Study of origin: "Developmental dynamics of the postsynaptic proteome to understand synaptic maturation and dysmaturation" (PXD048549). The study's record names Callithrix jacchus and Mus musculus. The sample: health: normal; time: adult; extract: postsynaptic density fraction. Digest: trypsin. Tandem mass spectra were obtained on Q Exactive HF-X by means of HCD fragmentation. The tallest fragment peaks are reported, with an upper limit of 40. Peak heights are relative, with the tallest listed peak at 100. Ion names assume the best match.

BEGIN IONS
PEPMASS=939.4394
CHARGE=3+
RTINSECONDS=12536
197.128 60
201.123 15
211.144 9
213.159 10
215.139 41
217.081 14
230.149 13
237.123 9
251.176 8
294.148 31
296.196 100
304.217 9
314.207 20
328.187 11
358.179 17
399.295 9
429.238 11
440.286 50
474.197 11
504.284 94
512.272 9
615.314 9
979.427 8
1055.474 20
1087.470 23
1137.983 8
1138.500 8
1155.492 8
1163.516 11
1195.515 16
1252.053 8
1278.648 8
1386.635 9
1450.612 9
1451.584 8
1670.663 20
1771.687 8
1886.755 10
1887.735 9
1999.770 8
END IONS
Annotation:
294.148	y2 +M(ox)K
504.284	y4 +PI
979.427	y7 +C(cm)WQ
1450.612	y11
1087.470	y18^2+
1137.983	y19^2+ +T
1195.515	y20^2+ +D
1252.053	y21^2+ +I
215.139	b2 +LT
314.207	b3 +V
230.149	y2-CH4SO
440.286	y4-CH4SO
615.314	y5-NH3
1055.474	y18-CH4SO^2+
1163.516	y20-CH4SO^2+
197.128	b2-H2O
296.196	b3-H2O
201.123	int. TV
211.144	int. PI
213.159	int. VI
217.081	int. DT
328.187	int. VID
358.179	int. PIM(ox)
474.197	int. PGFGD
Best candidate: LTVIDTPGFGDHINNENC(cm)WQPIM(ox)K
Probability: 90%
Mods: carboxymethylation on C18 and oxidation on M23 | Formula: C123H186N32O40S2 | Monoisotopic mass: 2815.2946 Da | Backbone bonds with an ion: 9 of 23 | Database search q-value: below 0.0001